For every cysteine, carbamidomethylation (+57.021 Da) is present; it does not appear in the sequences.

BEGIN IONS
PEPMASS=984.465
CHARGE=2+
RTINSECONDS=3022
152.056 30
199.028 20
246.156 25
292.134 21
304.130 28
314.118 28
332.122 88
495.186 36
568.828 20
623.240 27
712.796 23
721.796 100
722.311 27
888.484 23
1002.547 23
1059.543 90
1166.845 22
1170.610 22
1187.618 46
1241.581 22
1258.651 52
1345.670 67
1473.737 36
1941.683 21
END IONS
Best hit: W(ox)EYQSAQGNTGTAAQIAR
Probability: 75%
Neutral mass: 1966.915 Da
Peak assignments:
* 246.156 = y2
* 304.130 = a2
* 314.118 = b2-H2O
* 332.122 = b2
* 495.186 = b3
* 623.240 = b4
* 888.484 = y9
* 1002.547 = y10
* 1059.543 = y11
* 1187.618 = y12
* 1258.651 = y13
* 1345.670 = y14
* 1473.737 = y15

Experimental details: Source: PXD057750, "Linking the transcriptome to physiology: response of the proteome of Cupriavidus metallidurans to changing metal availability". The sample comes from Cupriavidus metallidurans CH34. Conditions of this sample: medium: Tris-buffered mineral salt medium with sodium gluconate. enzyme=trypsin. Instrument: Orbitrap Exploris 480; fragmentation: HCD.